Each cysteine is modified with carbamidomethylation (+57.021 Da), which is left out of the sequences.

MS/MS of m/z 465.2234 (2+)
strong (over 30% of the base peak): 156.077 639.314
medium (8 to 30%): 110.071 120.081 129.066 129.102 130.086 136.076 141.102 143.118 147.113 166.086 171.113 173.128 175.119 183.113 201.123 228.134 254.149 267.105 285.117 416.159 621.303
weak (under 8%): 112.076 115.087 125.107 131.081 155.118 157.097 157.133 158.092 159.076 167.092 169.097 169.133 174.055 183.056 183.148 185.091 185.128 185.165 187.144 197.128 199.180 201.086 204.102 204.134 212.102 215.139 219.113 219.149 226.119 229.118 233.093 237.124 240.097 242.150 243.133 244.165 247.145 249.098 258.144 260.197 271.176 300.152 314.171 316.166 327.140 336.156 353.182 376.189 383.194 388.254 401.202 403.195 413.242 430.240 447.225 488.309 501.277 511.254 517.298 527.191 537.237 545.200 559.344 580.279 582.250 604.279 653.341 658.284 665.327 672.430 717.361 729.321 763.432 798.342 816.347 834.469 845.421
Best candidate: LSALEMEH
Reliability: near certain
Calculated mass: 928.4324 Da; Matched intensity: 27%; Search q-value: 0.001; Protein: Acetyl-CoA carboxylase isoform X1 (LOC118280471, A0A9R0E1S2); Location: 2378-2385; Organism: Spodoptera frugiperda; Measured neutral mass: 928.432 Da; Order taken from the database: none
Peaks accounted for: 156.077: y1; 285.117: y2; 416.159: y3; 545.200: y4; 658.284: y5; 729.321: y6; 816.347: y7; 201.123: b2; 267.105: y2-H2O; 527.191: y4-H2O; 798.342: y7-H2O; 183.113: b2-H2O; 254.149: b3-H2O; 173.128: a2; 244.165: a3; 314.171: internal ALE; 401.202: internal SALE; 110.071: H immonium

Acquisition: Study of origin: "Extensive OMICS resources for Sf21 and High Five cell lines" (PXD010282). Species in the dataset: Spodoptera frugiperda and Trichoplusia ni. Conditions of this sample: strain: Sf21; material: cells; extract: tryptic peptides, high pH reversed-phase prefractionated; method: MaxQuant Andromeda peak list, HCD FTMS. Digestion of the proteins employed trypsin. Multiply charged fragments may be listed at their singly charged m/z, since the data were charge-deconvoluted.